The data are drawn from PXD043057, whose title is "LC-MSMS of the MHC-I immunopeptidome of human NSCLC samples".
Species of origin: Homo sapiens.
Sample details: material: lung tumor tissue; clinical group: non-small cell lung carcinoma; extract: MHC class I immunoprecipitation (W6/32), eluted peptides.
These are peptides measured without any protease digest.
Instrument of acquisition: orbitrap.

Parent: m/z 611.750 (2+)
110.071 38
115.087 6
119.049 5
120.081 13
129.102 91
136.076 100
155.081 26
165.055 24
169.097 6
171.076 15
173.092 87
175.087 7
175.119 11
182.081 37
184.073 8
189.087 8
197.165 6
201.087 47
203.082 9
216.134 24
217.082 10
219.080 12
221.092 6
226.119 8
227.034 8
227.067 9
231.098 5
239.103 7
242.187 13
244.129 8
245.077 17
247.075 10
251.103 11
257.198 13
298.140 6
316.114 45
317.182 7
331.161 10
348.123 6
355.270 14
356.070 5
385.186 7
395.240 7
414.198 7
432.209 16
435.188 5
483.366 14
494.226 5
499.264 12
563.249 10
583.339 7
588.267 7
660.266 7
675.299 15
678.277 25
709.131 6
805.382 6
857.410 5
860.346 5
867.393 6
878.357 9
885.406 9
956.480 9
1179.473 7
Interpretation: AEDMTSKDYY 99%
Chemical formula: C52H75N11O21S
Matched intensity: 39%
Measured neutral mass: 1221.485 Da
Order taken from the database: A1-E2, M4-T5, K7-D8
Peak annotations: [(182.081, "y1 +Y"), (588.267, "y4 +KDY"), (675.299, "y5 +S"), (201.087, "b2 +AE"), (316.114, "b3 +D"), (878.357, "b8"), (860.346, "b8-H2O"), (173.092, "a2"), (317.182, "internal TSK"), (331.161, "internal SKD"), (348.123, "internal DMT"), (432.209, "internal TSKD"), (494.226, "internal SKDY"), (136.076, "Imm-Y")]